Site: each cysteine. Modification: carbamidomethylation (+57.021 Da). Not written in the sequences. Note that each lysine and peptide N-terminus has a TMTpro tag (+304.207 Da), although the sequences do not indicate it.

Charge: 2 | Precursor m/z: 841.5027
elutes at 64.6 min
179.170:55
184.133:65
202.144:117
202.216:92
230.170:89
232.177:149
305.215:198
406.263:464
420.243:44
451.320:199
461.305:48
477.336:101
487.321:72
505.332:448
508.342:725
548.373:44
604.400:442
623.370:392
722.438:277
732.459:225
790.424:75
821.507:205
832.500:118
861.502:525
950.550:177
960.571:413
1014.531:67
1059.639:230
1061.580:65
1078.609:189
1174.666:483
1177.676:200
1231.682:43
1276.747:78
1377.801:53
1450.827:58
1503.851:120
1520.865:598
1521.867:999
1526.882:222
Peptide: TVVQEVVDGK
Estimated confidence: 0.99
Molecular formula: C62[13C]14H130N14[15N]4O23 | Error: +0.1 ppm | Matched intensity: 68% | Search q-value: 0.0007 | Precursor neutral mass: 1680.991 Da | Order not shown by the fragments: none
Identified fragments:
- whole tag, 305.215
- b1, 406.263
- y1, 451.320
- a2, 477.336
- b2-H2O, 487.321
- b2, 505.332
- y2, 508.342
- b3, 604.400
- y3, 623.370
- y4, 722.438
- b4, 732.459
- y5, 821.507
- precursor-H2O++, 832.500
- b5, 861.502
- y6, 950.550
- b6, 960.571
- b7, 1059.639
- y7-NH3, 1061.580
- y7, 1078.609
- b8, 1174.666
- y8, 1177.676
- b9, 1231.682
- y9, 1276.747

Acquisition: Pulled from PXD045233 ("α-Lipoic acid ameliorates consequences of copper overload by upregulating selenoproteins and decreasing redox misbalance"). organism=Mus musculus. The study tests whether alpha-lipoic acid (LA) mitigates copper overload in mouse 3T3-L1 preadipocytes lacking the copper transporter Atp7a, comparing it with the copper chelator bathocuproinedisulfonate (BCS). Wild type and Atp7a knockout cells were treated with or without LA or BCS for 10 days, and their proteomes were compared by TMT-labelled and DIA proteomics. Recorded for this sample: strain: 3T3-L1; material: preadipocytes; method: TMTpro labelling, no fractionation. For digestion, trypsin was used. Spectra were acquired by HCD fragmentation.